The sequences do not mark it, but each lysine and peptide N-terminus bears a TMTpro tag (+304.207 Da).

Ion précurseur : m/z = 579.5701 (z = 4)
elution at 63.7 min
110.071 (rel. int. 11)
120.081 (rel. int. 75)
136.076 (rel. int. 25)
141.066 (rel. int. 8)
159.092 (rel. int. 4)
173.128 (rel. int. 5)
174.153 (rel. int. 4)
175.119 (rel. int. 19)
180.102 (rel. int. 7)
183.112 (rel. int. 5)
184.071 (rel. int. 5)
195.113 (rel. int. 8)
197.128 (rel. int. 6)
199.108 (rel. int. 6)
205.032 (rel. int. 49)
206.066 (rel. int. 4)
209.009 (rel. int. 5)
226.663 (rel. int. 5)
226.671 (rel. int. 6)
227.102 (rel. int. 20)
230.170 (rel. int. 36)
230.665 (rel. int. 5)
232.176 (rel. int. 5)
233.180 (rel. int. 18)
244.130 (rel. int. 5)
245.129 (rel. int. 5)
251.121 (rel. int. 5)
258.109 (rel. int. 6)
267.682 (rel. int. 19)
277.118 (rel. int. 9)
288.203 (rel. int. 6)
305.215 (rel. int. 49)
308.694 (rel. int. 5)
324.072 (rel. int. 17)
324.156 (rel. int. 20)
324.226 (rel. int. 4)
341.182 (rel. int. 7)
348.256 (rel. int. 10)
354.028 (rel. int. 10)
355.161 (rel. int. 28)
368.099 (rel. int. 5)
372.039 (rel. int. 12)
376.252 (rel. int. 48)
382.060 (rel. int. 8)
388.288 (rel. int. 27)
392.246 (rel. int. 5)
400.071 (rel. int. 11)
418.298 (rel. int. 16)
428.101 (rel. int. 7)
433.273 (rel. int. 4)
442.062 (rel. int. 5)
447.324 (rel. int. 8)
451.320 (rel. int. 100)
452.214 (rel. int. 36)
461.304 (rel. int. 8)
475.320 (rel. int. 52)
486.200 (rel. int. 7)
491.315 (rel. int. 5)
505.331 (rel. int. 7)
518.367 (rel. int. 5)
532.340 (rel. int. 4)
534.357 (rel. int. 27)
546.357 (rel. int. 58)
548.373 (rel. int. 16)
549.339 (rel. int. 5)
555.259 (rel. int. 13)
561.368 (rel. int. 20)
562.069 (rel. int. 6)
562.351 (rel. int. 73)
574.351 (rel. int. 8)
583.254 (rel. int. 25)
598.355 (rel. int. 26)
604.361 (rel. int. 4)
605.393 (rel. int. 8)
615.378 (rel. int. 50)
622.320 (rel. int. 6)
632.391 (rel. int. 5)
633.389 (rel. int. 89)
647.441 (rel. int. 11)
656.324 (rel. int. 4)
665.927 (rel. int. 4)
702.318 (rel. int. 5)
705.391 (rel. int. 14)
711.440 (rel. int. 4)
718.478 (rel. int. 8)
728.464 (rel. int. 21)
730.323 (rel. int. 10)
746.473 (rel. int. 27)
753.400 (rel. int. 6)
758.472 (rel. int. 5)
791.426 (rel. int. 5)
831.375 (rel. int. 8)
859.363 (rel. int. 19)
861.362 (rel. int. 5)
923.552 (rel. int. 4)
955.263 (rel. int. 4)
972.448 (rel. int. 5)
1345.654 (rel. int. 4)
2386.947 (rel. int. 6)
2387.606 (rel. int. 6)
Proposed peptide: AVASLPPEQMFELM(ox)K (confidence 99%)
Elemental formula: C92[13C]14H173N19[15N]4O29S2
Calculated mass: 2314.2562 Da
Matched intensity: 52%
Precursor neutral mass: 2314.251 Da
Order taken from the database: P6-E12
Fragment assignments: 451.320: y1, 633.389: b4, 120.081: F immonium, 546.357: b3, 475.320: b2, 615.378: b4-H2O, 305.215: tag ion, 376.252: b1, 452.214: internal PPEQ, 355.161: internal PEQ, 746.473: b5, 534.357: y2-CH4SO, 598.355: y2, 583.254: internal PPEQM, 728.464: b5-H2O, 324.156: internal PPE, 647.441: y3-CH4SO, 348.256: a1, 730.323: internal PPEQMF, 605.393: a4, 718.478: a5, 447.324: a2, 486.200: internal PEQM, 518.367: a3, 711.440: y3, 923.552: y5-CH4SO

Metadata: Biological source: Homo sapiens. The sample: strain: LNCaP; material: nuclear lysate. Digest: trypsin. Instrument and fragmentation method: Orbitrap Exploris 480, HCD.